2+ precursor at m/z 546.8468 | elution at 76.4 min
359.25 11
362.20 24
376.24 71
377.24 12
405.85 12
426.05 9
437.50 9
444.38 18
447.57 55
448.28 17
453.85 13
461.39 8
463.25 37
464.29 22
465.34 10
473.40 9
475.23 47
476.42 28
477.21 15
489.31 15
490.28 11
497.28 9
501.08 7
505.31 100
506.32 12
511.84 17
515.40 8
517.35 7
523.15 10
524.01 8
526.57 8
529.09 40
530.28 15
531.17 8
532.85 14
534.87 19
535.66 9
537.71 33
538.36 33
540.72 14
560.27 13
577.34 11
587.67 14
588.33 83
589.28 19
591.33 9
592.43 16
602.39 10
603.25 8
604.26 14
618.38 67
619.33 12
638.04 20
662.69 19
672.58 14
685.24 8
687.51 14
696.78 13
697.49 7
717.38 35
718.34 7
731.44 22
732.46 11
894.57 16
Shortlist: {"VVYILEK(tmt)": "99%"}
Mods: a TMT 6/10/11-plex tag on K7
Chemical formula: C50[13C]4H90N9[15N]O13
Monoisotopic mass: 1091.6793 Da
Precursor error: -0.3 ppm
Matched intensity: 46%
Cleavages seen: 6 of 6
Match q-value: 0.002
From protein: DIS3-like exonuclease 2 (DIS3L2, Q8IYB7)
Peak assignments: 359.25 y1-NH3, 362.20 b3, 376.24 y1, 377.24 y1 iso1, 475.23 b4, 497.28 y6 2+, 505.31 y2, 506.32 y2 iso1, 537.71 parent-H2O 2+, 588.33 b5, 589.28 b5 iso1, 618.38 y3, 619.33 y3 iso1, 717.38 b6, 718.34 b6 iso1, 731.44 y4, 732.46 y4 iso1, 894.57 y5

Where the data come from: This one is from Homo sapiens. Experimental condition: strain: SH-SY5Y; material: cell lysate; extract: streptavidin enrichment of probe-labelled proteins. Peptides were produced with trypsin as the protease. Fragmentation: CID; instrument: Orbitrap Fusion Lumos. Low-resolution MS/MS; allow 0.5 m/z on fragment masses.